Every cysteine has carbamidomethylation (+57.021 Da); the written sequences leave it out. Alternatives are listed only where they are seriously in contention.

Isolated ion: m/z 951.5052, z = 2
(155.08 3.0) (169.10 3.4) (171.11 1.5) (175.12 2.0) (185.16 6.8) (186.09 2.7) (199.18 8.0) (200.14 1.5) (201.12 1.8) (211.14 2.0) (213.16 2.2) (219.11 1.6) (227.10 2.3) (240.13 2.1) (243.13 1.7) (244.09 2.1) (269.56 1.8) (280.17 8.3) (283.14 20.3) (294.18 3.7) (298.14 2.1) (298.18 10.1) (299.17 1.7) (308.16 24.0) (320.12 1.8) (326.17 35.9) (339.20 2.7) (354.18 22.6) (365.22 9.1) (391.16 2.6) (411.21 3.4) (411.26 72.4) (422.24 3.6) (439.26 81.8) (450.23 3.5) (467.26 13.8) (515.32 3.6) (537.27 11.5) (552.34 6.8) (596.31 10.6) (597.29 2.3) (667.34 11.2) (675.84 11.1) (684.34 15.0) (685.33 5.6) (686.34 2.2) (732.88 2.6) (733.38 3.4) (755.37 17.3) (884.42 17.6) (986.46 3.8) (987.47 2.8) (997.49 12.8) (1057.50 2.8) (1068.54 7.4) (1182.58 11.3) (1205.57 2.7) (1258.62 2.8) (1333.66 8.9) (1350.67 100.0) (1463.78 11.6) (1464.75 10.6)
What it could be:
- (-17.03)-QTIILPANALEAFGDAFK [secure, 99%]
Mods: cyclisation to pyroglutamate on the N-terminus
Mass error: +1.3 ppm
Bond coverage: 12 of 17
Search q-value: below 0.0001
Protein's organism: Ruegeria pomeroyi
Observed mass: 1900.996 Da
Residues whose order the peaks leave open: Q1-I3, P6-A7, G14-D15, F17-K18
Explained peaks: y2 (294.18), y3 (365.22), y5 (537.27), y6 (684.34), y7 (755.37), y8 (884.42), y9 (997.49), y10 (1068.54), y11 (1182.58), y13 (1350.67), y13^2 (675.84), b3 (326.17), b4 (439.26), b5 (552.34), b3-18 (308.16), a3 (298.18), a4 (411.26), int(PA) (169.10), int(AN) (186.09), int(LP) (211.14), int(AF) (219.11), int(LE) (243.13), int(GDA) (244.09), int(PAN) (283.14), int(NAL) (299.17), int(FGD) (320.12), int(PANA) (354.18), int(AFGD) (391.16), int(PANAL) (467.26), int(PANALE) (596.31)

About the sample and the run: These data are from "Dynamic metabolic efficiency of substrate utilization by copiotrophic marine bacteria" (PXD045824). The study covers Alteromonas macleodii and Ruegeria pomeroyi DSS-3. The proteins had been digested by trypsin. What were the spectra measured on? Orbitrap Fusion.